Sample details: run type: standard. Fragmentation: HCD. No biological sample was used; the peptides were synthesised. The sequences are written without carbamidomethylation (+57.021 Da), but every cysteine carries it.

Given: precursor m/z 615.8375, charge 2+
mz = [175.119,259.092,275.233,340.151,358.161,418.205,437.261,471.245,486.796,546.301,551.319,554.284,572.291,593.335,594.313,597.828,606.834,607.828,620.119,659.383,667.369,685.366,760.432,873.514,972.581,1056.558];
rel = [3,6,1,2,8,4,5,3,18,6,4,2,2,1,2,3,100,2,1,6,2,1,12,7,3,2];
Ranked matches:
1. EEVLTLKNER (prob. 0.99)
Molecular formula: C52H91N15O19; Calculated mass: 1229.6616 Da; Precursor error: -0.9 ppm; Neutral mass: 1229.660 Da
Peaks accounted for: 175.119 (y1), 259.092 (b2), 340.151 (b3-H2O), 358.161 (b3), 418.205 (y3), 437.261 (y7++), 471.245 (b4), 486.796 (y8++), 546.301 (y4), 551.319 (y9++), 554.284 (b5-H2O), 572.291 (b5), 606.834 (precursor-H2O++), 659.383 (y5), 667.369 (b6-H2O), 760.432 (y6), 873.514 (y7), 972.581 (y8), 1056.558 (b9)